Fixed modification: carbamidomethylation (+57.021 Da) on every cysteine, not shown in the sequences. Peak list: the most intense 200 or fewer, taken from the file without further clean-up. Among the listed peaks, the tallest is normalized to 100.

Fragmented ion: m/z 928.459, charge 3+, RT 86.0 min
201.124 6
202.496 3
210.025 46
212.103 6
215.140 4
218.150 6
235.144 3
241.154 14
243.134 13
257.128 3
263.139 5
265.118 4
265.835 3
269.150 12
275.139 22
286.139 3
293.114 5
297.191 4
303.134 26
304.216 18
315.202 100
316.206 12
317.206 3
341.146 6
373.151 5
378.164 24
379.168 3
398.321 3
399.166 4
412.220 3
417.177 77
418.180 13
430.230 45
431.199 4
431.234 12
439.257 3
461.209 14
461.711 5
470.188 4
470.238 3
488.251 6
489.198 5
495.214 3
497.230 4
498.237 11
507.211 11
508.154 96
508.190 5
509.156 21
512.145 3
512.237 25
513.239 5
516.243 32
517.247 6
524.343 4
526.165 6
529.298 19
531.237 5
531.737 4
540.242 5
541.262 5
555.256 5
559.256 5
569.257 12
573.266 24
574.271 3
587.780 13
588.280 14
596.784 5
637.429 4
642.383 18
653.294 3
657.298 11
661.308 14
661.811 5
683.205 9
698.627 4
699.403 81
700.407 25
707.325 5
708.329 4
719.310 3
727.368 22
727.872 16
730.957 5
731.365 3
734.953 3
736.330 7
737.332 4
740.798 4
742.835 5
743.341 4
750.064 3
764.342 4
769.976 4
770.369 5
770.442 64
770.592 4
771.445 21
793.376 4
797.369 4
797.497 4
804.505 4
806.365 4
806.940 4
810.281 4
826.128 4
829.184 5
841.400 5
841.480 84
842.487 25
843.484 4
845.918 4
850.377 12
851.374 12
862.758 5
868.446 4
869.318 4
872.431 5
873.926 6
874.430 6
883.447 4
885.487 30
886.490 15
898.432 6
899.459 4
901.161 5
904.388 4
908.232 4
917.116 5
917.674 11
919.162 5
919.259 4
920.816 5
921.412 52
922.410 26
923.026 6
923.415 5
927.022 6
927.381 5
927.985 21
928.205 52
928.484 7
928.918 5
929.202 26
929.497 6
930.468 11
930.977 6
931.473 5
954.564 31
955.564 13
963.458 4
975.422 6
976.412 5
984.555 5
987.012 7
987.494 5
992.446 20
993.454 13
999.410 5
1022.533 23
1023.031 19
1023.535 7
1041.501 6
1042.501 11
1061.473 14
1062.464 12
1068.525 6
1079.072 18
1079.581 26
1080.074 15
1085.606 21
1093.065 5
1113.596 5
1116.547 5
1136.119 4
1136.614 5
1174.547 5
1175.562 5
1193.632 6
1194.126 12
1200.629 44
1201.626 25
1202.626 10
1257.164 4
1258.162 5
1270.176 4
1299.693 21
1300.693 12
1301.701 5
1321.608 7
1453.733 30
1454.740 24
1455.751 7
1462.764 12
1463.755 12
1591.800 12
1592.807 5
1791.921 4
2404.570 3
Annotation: 201.12 y2-NH3, 215.14 int(LE-CO), 218.15 y2, 235.14 int(YV-CO), 243.13 int(LE), 263.14 int(YV), 265.12 int(EY-CO), 275.14 a2, 293.11 int(EY), 297.19 y3-H2O, 303.13 b2, 315.20 y3, 316.21 y3 iso1, 317.21 y3 iso2, 378.16 int(YVD), 379.17 int(YVD) iso1, 399.17 b3-H2O, 412.22 y4-H2O, 417.18 b3, 418.18 b3 iso1, 430.23 y4, 431.20 int(DMLA), 431.23 y4 iso1, 488.25 a4, 498.24 b4-H2O, 507.21 int(EYVD), 516.24 b4, 517.25 b4 iso1, 529.30 y5, 555.26 b5-H2O, 573.27 b5, 574.27 b5 iso1, 642.38 y6, 699.40 y7, 700.41 y7 iso1, 719.31 b6-NH3, 736.33 b6, 737.33 b6 iso1, 770.44 y8, 771.45 y8 iso1, 841.48 y9, 842.49 y9 iso1, 843.48 y9 iso2, 850.38 b7, 851.37 b7 iso1, 904.39 b8-NH3, 921.41 b8, 922.41 b8 iso1, 923.42 b8 iso2, 954.56 y10, 955.56 y10 iso1, 975.42 b9-NH3, 992.45 b9, 993.45 b9 iso1, 1061.47 b10-H2O, 1085.61 y11, 1174.55 b11-H2O, 1200.63 y12, 1201.63 y12 iso1, 1202.63 y12 iso2, 1299.69 y13, 1300.69 y13 iso1, 1301.70 y13 iso2, 1321.61 b12, 1462.76 y14, 1463.76 y14 iso1, 1591.80 y15, 1592.81 y15 iso1, 1791.92 y17
Assignment: (+26)-EFNVGYNAASLEYVDMLAAGIVDPAK
How sure: probable, 85%
Next best: n/a
Mods: an acetaldehyde adduct on the N-terminus; Calculated monoisotopic mass: 2782.3524 Da; Matched intensity: 52%; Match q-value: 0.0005; Protein: Chaperonin GroEL 1 (groEL1, Q05972); Taxon: Synechocystis sp.; Observed mass: 2782.355 Da

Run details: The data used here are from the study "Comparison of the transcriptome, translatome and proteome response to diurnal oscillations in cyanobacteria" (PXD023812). The sample originates from Synechocystis sp. PCC 6803 substr. GT-I. The study asks why oscillating transcription under day-night cycles does not translate into oscillating protein levels in cyanobacteria. Synechocystis sp. PCC 6803 was grown in a turbidostat photobioreactor under an artificial sinusoidal day-night light regime and sampled at five diurnal time points in duplicate. The runs are the shotgun proteomics layer of a transcriptome, translatome and proteome comparison. Sample conditions: strain: PCC 6803 substrain GT-I; material: cells; medium: BG-11; setting: turbidostat photobioreactor, artificial day-night light regime, 7% CO2. Proteins were cut into peptides with trypsin. Spectra from Q Exactive HF, fragmentation method HCD.